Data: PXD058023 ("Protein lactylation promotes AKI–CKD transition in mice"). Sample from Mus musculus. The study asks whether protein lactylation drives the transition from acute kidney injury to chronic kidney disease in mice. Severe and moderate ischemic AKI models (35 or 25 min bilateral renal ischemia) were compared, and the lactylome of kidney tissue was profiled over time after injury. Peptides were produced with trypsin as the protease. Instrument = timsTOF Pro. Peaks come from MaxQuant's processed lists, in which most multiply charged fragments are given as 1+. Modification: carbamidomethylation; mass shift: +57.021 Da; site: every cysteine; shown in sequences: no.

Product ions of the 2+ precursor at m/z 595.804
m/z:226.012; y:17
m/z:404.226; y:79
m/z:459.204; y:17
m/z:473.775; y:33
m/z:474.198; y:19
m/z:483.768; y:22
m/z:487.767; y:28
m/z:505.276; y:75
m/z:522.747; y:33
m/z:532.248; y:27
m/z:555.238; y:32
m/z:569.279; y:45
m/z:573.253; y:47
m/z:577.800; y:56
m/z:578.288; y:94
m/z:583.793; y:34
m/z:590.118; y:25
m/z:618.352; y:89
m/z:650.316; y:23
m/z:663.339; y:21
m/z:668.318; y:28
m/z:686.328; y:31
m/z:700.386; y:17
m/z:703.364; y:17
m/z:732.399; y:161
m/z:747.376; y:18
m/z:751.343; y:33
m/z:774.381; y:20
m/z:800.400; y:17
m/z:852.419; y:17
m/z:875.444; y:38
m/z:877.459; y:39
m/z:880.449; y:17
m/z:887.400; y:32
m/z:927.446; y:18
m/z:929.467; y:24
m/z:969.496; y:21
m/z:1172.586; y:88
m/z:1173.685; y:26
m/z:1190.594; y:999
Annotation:
- y4, 404.226
- y5 +T, 505.276
- y6 +L, 618.352
- y7 +N, 732.399
- y8++ +K[hydroxyisobutyryl], 473.775
- b3 +EDK[hydroxyisobutyryl], 459.204
- b4 +N, 573.253
- b5 +L, 686.328
- b4-H2O, 555.238
- b5-H2O, 668.318
- b8-H2O, 927.446
- precursor, 1190.594
Leading candidate: EDK[hydroxyisobutyryl]NLTGTAR (90%)
Elemental formula: C48H83N15O20; Cleavages seen: 5 of 9; Source protein: Casein kinase I isoform alpha (Csnk1a1, Q8BK63); Organism: Mus musculus; Residues whose order the peaks leave open: E1-D2, G7-R10